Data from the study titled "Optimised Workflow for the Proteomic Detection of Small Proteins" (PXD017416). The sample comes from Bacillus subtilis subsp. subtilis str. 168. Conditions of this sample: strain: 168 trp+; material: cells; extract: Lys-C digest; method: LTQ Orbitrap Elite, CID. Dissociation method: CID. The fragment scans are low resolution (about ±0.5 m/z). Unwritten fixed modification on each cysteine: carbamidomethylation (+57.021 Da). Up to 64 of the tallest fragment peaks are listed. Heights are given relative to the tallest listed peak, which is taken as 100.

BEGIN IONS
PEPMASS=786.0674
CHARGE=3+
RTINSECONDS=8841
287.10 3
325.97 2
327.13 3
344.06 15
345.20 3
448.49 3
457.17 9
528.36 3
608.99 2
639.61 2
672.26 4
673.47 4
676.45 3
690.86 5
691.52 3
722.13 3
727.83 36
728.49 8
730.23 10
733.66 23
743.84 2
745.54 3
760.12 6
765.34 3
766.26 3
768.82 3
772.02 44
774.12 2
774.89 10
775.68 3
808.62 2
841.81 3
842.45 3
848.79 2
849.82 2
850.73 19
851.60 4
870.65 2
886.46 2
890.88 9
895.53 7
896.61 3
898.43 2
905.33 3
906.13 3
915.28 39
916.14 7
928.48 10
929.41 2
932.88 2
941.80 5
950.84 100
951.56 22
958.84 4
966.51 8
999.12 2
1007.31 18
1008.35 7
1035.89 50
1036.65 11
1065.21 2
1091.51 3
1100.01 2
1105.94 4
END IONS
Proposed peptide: [Carbamyl]-DQGLAEQILEHAISTFQREK, probability 80%
Observed mass: 2355.180 Da
Peak identities: 287.10 = b2, 344.06 = b3, 457.17 = b4, 608.99 = y10(2+), 673.47 = y11(2+), 730.23 = y12(2+), 733.66 = y19(3+), 774.89 = b14(2+), 850.73 = y14(2+), 895.53 = y7, 896.61 = y7+i, 898.43 = b8, 915.28 = y15(2+), 950.84 = y16(2+), 1007.31 = y17(2+), 1035.89 = y18(2+)